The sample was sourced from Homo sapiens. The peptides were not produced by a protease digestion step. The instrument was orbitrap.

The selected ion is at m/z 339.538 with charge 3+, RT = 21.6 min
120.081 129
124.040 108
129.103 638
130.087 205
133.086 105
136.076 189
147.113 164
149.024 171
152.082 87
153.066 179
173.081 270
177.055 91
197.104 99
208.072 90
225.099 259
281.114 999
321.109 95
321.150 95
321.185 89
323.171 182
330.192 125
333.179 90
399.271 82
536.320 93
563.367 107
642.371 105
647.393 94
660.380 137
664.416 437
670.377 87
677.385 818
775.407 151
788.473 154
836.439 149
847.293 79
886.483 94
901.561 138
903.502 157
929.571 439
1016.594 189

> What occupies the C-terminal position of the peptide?
K, lysine.

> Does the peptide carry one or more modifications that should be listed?
None to report.

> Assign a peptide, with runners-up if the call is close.
SHKTFRIK
Confidence in the match: 0.99

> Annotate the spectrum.
y1-H2O	129.103
y7	929.571
y5	664.416
b2	225.099
y1-NH3	130.087
y1	147.113
imm F	120.081
y4	563.367
a2	197.104
y5-NH3	647.393
y3-NH3	399.271